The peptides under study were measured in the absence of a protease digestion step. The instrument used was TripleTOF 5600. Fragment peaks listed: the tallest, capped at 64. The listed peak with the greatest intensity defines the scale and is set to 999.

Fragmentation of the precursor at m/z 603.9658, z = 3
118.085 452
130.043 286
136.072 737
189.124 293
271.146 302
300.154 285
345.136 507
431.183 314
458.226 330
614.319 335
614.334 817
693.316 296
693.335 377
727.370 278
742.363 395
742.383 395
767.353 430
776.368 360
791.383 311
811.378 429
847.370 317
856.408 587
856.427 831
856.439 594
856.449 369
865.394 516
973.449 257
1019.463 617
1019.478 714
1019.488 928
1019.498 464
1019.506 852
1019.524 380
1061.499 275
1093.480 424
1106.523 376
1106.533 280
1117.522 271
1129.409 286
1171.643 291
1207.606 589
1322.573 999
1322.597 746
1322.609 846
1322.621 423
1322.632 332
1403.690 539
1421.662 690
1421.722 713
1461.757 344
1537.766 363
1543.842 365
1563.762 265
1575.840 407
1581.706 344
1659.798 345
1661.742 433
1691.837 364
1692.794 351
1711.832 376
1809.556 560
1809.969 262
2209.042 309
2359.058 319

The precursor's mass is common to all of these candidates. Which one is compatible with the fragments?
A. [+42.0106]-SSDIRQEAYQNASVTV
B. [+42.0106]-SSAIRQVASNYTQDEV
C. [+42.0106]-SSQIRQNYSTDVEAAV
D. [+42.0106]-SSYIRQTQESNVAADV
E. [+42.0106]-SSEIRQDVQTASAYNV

It's C: [+42.0106]-SSQIRQNYSTDVEAAV.

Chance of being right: 0.99
Ions assigned:
118.09: y1
189.12: y2
300.15: internal-VEA
345.14: b3
458.23: b4
614.32: b5
742.38: b6
767.35: b13-NH3^2
791.38: y8
811.38: b14^2
856.43: b7
1019.49: b8
1106.52: b9
1322.60: b11
1421.66: b12
1692.79: b15